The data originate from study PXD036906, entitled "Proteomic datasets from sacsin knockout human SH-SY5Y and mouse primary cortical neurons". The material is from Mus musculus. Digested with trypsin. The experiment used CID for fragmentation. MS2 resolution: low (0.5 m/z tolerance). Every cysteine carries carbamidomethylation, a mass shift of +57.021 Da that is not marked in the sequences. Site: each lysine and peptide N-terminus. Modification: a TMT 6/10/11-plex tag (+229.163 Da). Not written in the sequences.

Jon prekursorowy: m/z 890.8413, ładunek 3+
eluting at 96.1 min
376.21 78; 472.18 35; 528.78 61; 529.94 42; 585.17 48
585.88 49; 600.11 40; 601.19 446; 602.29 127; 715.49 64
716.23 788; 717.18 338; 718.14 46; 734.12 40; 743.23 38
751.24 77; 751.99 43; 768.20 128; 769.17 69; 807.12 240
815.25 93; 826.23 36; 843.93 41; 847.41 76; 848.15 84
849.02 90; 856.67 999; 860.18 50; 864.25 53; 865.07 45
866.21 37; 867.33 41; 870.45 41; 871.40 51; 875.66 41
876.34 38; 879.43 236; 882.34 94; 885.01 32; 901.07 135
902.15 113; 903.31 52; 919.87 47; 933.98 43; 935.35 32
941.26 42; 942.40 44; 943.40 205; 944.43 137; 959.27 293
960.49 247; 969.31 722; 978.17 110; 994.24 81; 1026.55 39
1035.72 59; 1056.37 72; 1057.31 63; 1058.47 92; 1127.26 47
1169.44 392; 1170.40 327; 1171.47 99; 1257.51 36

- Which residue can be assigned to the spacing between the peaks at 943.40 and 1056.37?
  gap=112.97; residue=leucine or isoleucine (L/I); residue mass=113.08

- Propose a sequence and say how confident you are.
  ISTLEAVLISNNQVGSVDPQK (high)

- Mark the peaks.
  376.21  y1
601.19  y3
602.29  y3 iso1
716.23  y4
717.18  y4 iso1
751.24  y12++
807.12  b13++
815.25  y5
856.67  b14++
864.25  y14++
943.40  b7
944.43  b7 iso1
959.27  y7
969.31  b17-H2O++ or b17-NH3++
978.17  b17++
1056.37  b8
1058.47  y8
1169.44  b9 or y9-NH3

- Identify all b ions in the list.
  b7, b8, b13, b14 and b17.

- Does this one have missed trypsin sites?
  The peptide contains none.

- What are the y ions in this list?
  y1, y3, y4, y5, y7, y8, y12 and y14.